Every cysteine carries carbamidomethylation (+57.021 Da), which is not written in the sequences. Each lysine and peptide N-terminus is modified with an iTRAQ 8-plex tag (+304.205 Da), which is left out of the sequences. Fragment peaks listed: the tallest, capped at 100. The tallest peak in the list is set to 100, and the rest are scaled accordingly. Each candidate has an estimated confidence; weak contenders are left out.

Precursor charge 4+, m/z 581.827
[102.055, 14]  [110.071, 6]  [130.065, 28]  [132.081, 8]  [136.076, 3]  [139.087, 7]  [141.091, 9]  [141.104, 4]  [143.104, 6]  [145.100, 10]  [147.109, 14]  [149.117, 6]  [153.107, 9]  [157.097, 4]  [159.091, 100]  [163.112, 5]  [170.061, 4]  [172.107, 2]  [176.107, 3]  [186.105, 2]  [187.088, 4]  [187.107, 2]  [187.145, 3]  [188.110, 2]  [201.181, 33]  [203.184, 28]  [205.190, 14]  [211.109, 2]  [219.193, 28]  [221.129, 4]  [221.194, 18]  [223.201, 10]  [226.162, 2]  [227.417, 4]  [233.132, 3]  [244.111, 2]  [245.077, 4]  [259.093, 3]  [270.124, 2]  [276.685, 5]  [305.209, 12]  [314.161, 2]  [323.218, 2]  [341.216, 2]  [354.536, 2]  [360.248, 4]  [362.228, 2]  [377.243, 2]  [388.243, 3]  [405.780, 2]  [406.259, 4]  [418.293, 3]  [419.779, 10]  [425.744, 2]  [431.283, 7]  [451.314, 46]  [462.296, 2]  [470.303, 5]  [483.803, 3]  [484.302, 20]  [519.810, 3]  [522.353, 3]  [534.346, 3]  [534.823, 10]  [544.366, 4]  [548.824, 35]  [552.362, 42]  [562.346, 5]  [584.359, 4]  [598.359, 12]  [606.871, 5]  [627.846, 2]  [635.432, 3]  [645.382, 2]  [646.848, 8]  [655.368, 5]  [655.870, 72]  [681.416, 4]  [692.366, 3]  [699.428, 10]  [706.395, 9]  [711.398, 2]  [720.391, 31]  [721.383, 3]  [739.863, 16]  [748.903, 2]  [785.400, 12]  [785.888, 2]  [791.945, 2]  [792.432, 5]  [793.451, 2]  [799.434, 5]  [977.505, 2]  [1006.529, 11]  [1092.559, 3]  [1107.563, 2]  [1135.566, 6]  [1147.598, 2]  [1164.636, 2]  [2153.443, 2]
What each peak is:
451.314,y1
226.162,y1++
552.362,y2
276.685,y2++
699.428,y3
406.259,b1
419.779,b2++
484.302,b3++
548.824,b4++
598.359,b5++
655.870,b6++
720.391,b7++
534.346,y2-H2O
681.416,y3-H2O
341.216,y3-H2O++
245.077,int. DE
259.093,int. EE
562.346,int. KE
102.055,E immonium
159.091,W immonium
305.209,cleaved tag
Candidate peptides:
- TKEEVDEWFTK, probability 99%
Molecular formula: C85[13C]21H166N23[15N]3O31
Matched intensity: 48%
Backbone bonds with an ion: 10 of 10
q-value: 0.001
Measured neutral mass: 2323.279 Da

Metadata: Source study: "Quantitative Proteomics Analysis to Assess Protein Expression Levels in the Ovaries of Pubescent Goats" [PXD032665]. Sample: Capra hircus. Recorded for this sample: strain: Anhui white goat; material: ovary; itraq mix: prepubertal and pubertal ovaries. Cleavage enzyme: trypsin. Data were collected on Q Exactive HF.